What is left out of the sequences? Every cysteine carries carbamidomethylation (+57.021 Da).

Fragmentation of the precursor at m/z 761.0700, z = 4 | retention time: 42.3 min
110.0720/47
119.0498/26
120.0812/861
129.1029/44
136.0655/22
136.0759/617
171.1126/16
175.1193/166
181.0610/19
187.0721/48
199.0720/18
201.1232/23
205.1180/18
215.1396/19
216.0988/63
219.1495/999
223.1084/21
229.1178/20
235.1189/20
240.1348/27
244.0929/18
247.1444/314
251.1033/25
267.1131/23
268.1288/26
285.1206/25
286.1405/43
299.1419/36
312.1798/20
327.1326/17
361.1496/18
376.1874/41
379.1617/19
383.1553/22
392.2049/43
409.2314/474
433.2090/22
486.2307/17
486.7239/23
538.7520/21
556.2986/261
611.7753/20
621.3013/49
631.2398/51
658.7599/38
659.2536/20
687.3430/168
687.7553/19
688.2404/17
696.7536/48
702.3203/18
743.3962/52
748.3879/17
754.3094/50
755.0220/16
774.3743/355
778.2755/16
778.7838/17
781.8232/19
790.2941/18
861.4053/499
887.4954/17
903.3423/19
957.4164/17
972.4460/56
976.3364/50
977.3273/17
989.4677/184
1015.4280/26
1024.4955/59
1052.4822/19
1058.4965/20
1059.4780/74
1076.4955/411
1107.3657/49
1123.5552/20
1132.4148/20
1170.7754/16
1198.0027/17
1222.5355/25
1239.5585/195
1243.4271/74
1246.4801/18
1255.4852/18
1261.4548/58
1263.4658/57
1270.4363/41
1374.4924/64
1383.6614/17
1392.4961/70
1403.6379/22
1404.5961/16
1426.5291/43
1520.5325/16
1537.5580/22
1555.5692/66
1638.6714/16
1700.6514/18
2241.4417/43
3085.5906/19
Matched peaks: 175.1193: y1 +R | 312.1798: y2 +H | 409.2314: y3 +P | 205.1180: y3++ | 556.2986: y4 +F | 687.3430: y5 +M | 774.3743: y6 +S | 861.4053: y7 +S | 989.4677: y8 +Q | 1076.4955: y9 +S | 538.7520: y9++ | 1239.5585: y10 +Y | 247.1444: b2 +FV | 376.1874: b3 +E | 433.2090: b4 +G | 754.3094: b13++ | 392.2049: y3-NH3 | 972.4460: y8-NH3 | 486.2307: y8-H2O++ | 486.7239: y8-NH3++ | 1059.4780: y9-NH3 | 1222.5355: y10-NH3 | 611.7753: y10-NH3++ | 219.1495: a2 | 187.0721: internal EG | 201.1232: internal VE-CO | 216.0988: internal SQ | 223.1084: internal YS-CO | 229.1178: internal VE | 235.1189: internal PH | 244.0929: internal EN | 251.1033: internal YS | 268.1288: internal VEG-H2O | 286.1405: internal VEG | 299.1419: internal YY-CO | 327.1326: internal YY | 361.1496: internal YSQ-H2O | 379.1617: internal YSQ | 110.0720: imm(H) | 120.0812: imm(F) | 136.0759: imm(Y)
Top candidate: FVEGVDSDYHDENMYYSQSSMFPHR as its M+1 isotope
Posterior probability: 85%
Close rivals: something unlisted 15%
PTMs: none
Molecular formula: C133H182N34O45S2
Share of listed intensity explained: 79%
Bond coverage: 14 of 24
Source protein: CCR4-NOT transcription complex subunit 2 (CNOT2, Q9NZN8)
Protein positions: 29-53
Residues whose order the peaks leave open: F1-V2, V5-N13, M14-Y15

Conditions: Biological source: Homo sapiens. The sample was digested using trypsin. Fragmentation was done with HCD.